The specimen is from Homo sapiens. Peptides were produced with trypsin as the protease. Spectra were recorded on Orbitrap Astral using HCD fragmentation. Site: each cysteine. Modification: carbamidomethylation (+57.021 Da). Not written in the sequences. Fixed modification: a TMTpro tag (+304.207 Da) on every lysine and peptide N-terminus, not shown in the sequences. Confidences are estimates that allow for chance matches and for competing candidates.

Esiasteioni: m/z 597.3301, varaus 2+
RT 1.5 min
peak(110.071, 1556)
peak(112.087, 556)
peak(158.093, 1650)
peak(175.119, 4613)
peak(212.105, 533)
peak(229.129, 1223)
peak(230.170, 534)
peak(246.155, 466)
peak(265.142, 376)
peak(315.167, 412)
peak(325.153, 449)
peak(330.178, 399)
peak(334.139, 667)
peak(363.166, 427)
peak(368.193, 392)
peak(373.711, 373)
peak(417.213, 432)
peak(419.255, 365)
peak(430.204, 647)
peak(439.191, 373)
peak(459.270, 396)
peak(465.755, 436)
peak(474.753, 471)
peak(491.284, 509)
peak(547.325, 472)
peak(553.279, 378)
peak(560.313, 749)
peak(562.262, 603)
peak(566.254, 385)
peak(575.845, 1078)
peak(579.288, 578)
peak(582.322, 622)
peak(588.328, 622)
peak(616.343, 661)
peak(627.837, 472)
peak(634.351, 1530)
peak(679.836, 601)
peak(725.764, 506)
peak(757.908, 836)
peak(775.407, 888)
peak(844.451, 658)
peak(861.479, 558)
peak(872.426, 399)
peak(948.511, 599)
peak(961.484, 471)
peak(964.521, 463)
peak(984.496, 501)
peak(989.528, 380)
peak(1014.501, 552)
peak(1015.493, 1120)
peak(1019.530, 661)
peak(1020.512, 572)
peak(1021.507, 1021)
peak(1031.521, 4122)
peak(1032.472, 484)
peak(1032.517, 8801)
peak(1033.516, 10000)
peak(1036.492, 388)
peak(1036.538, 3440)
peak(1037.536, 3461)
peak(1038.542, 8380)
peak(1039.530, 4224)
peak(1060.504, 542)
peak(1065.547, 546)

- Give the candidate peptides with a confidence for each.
  1) NSQLNSAR	near certain

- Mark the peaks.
  112.087 -> imm. R-17, 158.093 -> y1-17, 175.119 -> y1, 229.129 -> y2-17, 246.155 -> y2, 419.255 -> b1, 430.204 -> y4-17, 560.313 -> y5, 588.328 -> precursor-18^2, 616.343 -> b3-18, 634.351 -> b3, 775.407 -> y7, 844.451 -> b5-17, 861.479 -> b5, 948.511 -> b6, 1019.530 -> b7

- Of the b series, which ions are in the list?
  b1, b3, b5, b6 and b7.

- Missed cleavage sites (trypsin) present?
  Missed cleavages: none.